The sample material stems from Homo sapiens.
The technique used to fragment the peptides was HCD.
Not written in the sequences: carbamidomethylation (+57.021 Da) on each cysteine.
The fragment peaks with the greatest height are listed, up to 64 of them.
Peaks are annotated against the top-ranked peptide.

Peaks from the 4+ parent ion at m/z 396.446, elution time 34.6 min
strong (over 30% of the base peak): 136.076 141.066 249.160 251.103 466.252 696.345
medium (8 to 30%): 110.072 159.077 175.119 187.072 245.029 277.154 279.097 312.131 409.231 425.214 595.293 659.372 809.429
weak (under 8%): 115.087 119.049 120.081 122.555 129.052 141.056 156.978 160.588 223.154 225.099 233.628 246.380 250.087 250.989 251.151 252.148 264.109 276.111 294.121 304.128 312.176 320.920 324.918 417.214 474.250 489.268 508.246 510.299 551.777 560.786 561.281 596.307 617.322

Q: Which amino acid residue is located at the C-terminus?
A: Arginine (R).

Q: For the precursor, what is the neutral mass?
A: Result 1581.755 Da; calc: (m/z − 1.00728) × 4.

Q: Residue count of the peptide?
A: Peptide length = 14 residues.

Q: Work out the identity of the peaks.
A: 110.072: immonium H, 136.076: immonium Y, 159.077: a2, 175.119: y1, 187.072: b2, 223.154: HL-CO internal, 225.099: SH internal, 233.628: y4(2+), 249.160: YL-CO internal, 251.103: DY-CO internal, 251.151: HL internal, 277.154: YL internal, 279.097: DY internal, 294.121: SSH-H2O internal, 312.131: SSH internal, 312.176: y2, 409.231: y3, 425.214: LSSH internal, 466.252: y4, 551.777: y10-H2O(2+), 560.786: y10(2+), 595.293: y5, 617.322: y11(2+), 696.345: y6, 809.429: y7

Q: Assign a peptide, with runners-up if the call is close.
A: ADYLSSHLTEGPHR (confidence 99%)

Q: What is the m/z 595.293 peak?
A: The m/z 595.293 peak is y5, meaning the last 5 residues (EGPHR), charge 1+.